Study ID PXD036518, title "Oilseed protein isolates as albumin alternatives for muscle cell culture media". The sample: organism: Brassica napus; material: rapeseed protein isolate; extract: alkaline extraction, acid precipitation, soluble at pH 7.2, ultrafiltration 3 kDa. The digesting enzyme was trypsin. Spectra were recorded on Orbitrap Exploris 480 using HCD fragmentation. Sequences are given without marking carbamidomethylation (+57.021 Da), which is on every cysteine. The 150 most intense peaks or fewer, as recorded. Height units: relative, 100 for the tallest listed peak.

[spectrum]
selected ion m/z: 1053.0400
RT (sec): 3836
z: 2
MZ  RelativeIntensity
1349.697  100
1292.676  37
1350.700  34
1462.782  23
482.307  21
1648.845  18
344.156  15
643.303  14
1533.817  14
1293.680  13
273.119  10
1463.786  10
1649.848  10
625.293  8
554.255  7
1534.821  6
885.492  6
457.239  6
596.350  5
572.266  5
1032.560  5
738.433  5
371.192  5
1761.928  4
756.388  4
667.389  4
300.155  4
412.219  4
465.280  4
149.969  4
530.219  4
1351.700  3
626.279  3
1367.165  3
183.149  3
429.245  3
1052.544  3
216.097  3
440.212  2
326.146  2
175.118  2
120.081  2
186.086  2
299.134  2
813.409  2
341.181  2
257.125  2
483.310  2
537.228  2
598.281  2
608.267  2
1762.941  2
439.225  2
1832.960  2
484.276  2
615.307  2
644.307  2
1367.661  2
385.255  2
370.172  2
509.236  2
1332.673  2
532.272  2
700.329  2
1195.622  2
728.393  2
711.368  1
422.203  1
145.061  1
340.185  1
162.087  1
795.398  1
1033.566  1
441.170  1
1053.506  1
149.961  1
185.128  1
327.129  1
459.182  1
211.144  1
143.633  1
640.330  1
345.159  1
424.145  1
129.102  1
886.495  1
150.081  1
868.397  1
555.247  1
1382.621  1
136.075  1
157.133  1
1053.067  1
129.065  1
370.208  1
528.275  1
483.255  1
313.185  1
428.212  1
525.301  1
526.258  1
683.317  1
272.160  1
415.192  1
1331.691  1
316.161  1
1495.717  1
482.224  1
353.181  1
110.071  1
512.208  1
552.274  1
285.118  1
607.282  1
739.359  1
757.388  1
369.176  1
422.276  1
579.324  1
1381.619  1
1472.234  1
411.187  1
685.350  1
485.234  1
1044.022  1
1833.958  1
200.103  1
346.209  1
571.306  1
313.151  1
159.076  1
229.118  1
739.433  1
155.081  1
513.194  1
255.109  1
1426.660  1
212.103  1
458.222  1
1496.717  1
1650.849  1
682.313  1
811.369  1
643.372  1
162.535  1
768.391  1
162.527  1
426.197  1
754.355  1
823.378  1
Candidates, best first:
1) SGQALDAIGPYFFAANPPLR (almost certain, 99%)
Modifications: none
Monoisotopic mass: 2104.0742 Da
Bond coverage: 16 of 19
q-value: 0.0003
Peak annotations: 120.08: imm F | 136.08: imm Y | 145.06: b2 | 155.08: internal-GP | 157.13: internal-AL-CO | 175.12: y1 | 183.15: internal-PL-CO | 185.13: internal-AL | 186.09: internal-GQ | 200.10: internal-QA | 211.14: internal-PL | 212.10: internal-NP | 229.12: internal-LD | 255.11: b3-H2O | 257.13: internal-GQA | 273.12: b3 | 300.16: internal-ALD | 313.19: internal-QAL | 316.16: a4 | 326.15: b4-H2O | 327.13: b4-NH3 | 344.16: b4 | 345.16: b4 13C | 370.21: internal-GQAL | 371.19: internal-ALDA | 385.26: y3 | 428.21: internal-QALD | 429.25: a5 | 439.23: b5-H2O | 440.21: b5-NH3 | 457.24: b5 | 465.28: y4-NH3 | 482.31: y4 | 483.31: y4 13C | 554.26: b6-H2O | 572.27: b6 | 579.32: y5-NH3 | 596.35: y5 | 615.31: a7 | 625.29: b7-H2O | 626.28: b7-NH3 | 643.30: b7 | 644.31: b7 13C | 667.39: y6 | 728.39: a8 | 739.36: b8-NH3 | 756.39: b8 | 757.39: b8 13C | 795.40: b9-H2O | 813.41: b9 | 885.49: y8 | 886.50: y8 13C | 1032.56: y9 | 1033.57: y9 13C | 1195.62: y10 | 1292.68: y11 | 1293.68: y11 13C | 1332.67: y12-NH3 | 1349.70: y12 | 1350.70: y12 13C | 1351.70: y12 13C2 | 1462.78: y13 | 1463.79: y13 13C | 1533.82: y14 | 1534.82: y14 13C | 1648.85: y15 | 1649.85: y15 13C | 1650.85: y15 13C2 | 1761.93: y16 | 1762.94: y16 13C | 1832.96: y17 | 1833.96: y17 13C